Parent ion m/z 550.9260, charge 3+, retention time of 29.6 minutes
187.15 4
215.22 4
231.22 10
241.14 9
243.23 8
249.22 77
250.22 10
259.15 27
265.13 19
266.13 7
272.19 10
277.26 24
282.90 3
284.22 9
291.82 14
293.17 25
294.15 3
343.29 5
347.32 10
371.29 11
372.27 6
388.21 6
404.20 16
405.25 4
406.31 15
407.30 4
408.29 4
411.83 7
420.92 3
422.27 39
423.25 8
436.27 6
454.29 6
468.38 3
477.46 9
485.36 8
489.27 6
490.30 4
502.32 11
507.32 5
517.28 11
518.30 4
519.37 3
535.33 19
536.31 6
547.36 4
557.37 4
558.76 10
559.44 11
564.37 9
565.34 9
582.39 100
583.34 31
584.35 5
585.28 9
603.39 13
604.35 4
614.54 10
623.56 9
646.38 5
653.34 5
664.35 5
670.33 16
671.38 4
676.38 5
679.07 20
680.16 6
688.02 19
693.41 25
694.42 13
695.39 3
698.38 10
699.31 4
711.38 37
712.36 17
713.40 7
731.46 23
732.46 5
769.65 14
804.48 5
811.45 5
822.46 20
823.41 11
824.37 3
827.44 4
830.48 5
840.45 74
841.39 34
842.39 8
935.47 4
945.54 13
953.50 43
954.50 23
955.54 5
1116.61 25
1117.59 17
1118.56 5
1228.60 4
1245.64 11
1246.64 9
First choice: LYEEYLEEPNSHK (confidence 0.99)
Elemental formula: C74H107N17O26
Precursor error: -0.7 ppm
Explained intensity: 65%
Precursor neutral mass: 1649.756 Da
Peak labels:
243.23	y4 2+
249.22	a2
277.26	b2
284.22	y2
291.82	y5 2+
347.32	y6-H2O 2+
371.29	y3
406.31	b3
407.30	b3 13C
420.92	y7 2+
477.46	y8 2+
485.36	y4
517.28	b4-H2O
518.30	b4-H2O 13C
535.33	b4
536.31	b4 13C
558.76	y9 2+
564.37	y5-H2O
565.34	y5-NH3
582.39	y5
583.34	y5 13C
614.54	y10-H2O 2+
623.56	y10 2+
679.07	y11-H2O 2+
688.02	y11 2+
693.41	y6-H2O
694.42	y6-H2O 13C
698.38	b5
699.31	b5 13C
711.38	y6
712.36	y6 13C
769.65	y12 2+
811.45	b6
822.46	y7-H2O
823.41	y7-H2O 13C
840.45	y7
841.39	y7 13C
953.50	y8
954.50	y8 13C
1116.61	y9
1117.59	y9 13C
1228.60	y10-NH3
1245.64	y10
1246.64	y10 13C

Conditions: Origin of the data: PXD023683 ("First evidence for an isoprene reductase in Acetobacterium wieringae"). Digested with trypsin. The spectra come from Orbitrap Fusion Lumos, and fragmentation was by HCD. Fragment m/z values are accurate only to about 0.5.